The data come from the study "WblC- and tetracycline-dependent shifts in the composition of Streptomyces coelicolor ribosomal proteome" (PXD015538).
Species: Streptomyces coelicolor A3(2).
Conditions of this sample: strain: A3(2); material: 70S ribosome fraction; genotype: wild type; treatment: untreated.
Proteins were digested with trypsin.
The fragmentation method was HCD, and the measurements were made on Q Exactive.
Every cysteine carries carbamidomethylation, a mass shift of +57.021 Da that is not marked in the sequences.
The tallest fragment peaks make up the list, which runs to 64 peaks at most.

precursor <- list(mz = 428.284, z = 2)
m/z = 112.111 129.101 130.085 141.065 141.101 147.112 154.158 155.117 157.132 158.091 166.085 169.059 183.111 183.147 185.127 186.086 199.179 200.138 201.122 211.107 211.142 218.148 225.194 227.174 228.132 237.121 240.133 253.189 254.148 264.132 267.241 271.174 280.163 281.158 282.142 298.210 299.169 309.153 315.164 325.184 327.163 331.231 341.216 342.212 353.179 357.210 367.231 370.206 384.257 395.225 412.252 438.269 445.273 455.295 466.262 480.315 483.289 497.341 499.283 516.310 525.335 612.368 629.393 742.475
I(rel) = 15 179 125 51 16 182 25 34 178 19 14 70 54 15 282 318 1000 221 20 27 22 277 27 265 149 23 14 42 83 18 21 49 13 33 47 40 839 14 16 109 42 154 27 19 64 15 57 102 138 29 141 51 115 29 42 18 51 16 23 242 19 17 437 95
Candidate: LLLANLAK - 0.99
Molecular formula: C40H74N10O10
Calculated mass: 854.5589 Da
Matched intensity: 79%
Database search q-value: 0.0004
Protein's organism: Streptomyces coelicolor
Neutral mass: 854.553 Da
Ions assigned: y1-H2O 129.101, y1-NH3 130.085, y1 147.112, internal LA-CO 157.132, internal AN-CO 158.091, internal LA 185.127, internal AN 186.086, a2 199.179, y2-H2O 200.138, y2-NH3 201.122, y2 218.148, b2 227.174, internal NL 228.132, internal LLA 298.210, internal LAN 299.169, y3 331.231, internal ANLA 370.206, internal LLAN 412.252, y4 445.273, a5 497.341, y5-NH3 499.283, y5 516.310, b5 525.335, y6-NH3 612.368, y6 629.393, y7 742.475